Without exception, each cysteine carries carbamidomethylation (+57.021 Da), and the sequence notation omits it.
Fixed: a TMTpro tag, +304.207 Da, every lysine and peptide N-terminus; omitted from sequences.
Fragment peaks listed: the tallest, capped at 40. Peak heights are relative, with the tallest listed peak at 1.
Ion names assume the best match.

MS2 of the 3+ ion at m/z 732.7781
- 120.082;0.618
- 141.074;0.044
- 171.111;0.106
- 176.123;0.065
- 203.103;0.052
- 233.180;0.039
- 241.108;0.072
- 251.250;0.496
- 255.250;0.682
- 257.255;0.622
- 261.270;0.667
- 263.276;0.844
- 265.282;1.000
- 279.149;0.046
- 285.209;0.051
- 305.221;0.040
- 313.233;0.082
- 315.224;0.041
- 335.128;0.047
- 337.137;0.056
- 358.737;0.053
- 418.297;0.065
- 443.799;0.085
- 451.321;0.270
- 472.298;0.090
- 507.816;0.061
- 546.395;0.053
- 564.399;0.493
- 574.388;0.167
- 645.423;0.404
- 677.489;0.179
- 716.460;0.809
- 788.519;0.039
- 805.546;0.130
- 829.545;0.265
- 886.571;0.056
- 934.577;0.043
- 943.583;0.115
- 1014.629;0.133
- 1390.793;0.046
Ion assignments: y_1+ +K 451.32, y_2+ +L 564.40, y_3+ +I 677.49, y_4+ +Q 805.55, y_5+ +E 934.58, b_1+ +I 418.30, b_3+ +GV 574.39, b_4+ +A 645.42, b_5+ +A 716.46, b_6+ +I 829.55, b_7+ +G 886.57, b_8+ +G 943.58, b_9+ +A 1014.63, y_4-NH3+ 788.52, a_3+ 546.40, VA internal 171.11, Imm-F 120.08
Ranking:
  IGVAAIGGAFTEQILK (near certain)
PTMs: only the fixed ones
Chemical formula: C89[13C]14H172N20[15N]4O27
Monoisotopic mass: 2195.3175 Da
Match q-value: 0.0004
Peptide ends: one end was not made by the enzyme
Order not shown by the fragments: G2-V3, F10-T11

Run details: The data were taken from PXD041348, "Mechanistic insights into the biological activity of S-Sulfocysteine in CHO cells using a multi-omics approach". Species of origin: Cricetulus griseus. Cell pellets lysed in RIPA, reduced/alkylated, on-bead trypsin digestion (KingFisher), TMTpro 16plex labeling, mixed, high-pH reversed-phase fractionation; nanoLC on Aurora C18 column with timsTOF Pro in DDA-PASEF positive mode. The digesting enzyme was trypsin. The measurements were made on timsTOF Pro.